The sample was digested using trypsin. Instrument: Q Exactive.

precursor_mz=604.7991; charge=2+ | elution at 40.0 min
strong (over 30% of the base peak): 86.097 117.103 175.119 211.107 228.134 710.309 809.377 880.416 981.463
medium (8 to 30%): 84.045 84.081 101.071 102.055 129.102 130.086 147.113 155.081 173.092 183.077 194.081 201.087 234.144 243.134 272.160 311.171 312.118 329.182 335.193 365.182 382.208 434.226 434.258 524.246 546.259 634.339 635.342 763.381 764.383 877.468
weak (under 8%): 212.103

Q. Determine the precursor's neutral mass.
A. The expression (m/z − 1.00728) × 2 evaluates to 1207.584 Da.

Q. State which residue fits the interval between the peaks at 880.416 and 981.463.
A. Gap 101.047: threonine (T), residue mass 101.048.

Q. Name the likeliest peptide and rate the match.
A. VQTAVGESFDR
Assignment confidence: near certain, 99%

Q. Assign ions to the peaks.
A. 175.119: y1, 524.246: y4, 710.309: y6, 809.377: y7, 880.416: y8, 981.463: y9, 228.134: b2, 329.182: b3, 546.259: y10-18^2+, 211.107: b2-17, 311.171: b3-18, 382.208: b4-18, 155.081: int(TA-18), 173.092: int(TA), 272.160: int(TAV), 84.045: imm. E-18, 101.071: imm. Q, 102.055: imm. E

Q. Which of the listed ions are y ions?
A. y1, y4, y6, y7, y8 and y9.